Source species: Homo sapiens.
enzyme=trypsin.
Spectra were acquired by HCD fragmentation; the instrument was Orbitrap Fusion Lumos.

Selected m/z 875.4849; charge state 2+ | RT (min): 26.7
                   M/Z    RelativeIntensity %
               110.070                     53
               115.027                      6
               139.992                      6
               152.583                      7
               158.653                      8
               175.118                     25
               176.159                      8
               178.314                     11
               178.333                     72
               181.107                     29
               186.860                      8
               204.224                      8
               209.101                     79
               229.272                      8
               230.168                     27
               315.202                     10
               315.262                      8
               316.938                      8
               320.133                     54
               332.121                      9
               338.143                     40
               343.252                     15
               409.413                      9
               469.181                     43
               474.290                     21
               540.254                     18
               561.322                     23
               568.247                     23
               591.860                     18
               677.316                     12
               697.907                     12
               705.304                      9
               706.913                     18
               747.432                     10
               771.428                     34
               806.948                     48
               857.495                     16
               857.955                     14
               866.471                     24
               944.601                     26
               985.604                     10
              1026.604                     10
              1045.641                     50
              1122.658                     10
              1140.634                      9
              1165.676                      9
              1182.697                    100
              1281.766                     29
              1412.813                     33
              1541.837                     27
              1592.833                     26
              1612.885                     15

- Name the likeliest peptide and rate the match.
  HAEMVHTGLK[TMT6plex]LER 99%

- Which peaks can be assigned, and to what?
  110.070 = imm H, 175.118 = y1, 181.107 = a2, 209.101 = b2, 230.168 = tag ion, 320.133 = b3-H2O, 338.143 = b3, 469.181 = b4, 540.254 = a5, 568.247 = b5, 591.860 = y8^2, 677.316 = a6, 697.907 = y10-H2O^2, 705.304 = b6, 706.913 = y10^2, 771.428 = y11^2, 806.948 = y12^2, 866.471 = prec-H2O^2, 944.601 = y6, 1045.641 = y7, 1165.676 = y8-NH3, 1182.697 = y8, 1281.766 = y9, 1412.813 = y10, 1541.837 = y11, 1612.885 = y12

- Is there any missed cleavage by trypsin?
  1 altogether: after K10.

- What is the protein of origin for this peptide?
  Adenylyl cyclase-associated protein 1 (CAP1, Q01518), residues 72 to 84.

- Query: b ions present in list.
  b2, b3, b4, b5 and b6.

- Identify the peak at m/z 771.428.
  Assignment for m/z 771.428: y11^2, i.e. the last 11 residues (EMVHTGLKLER), charge 2+.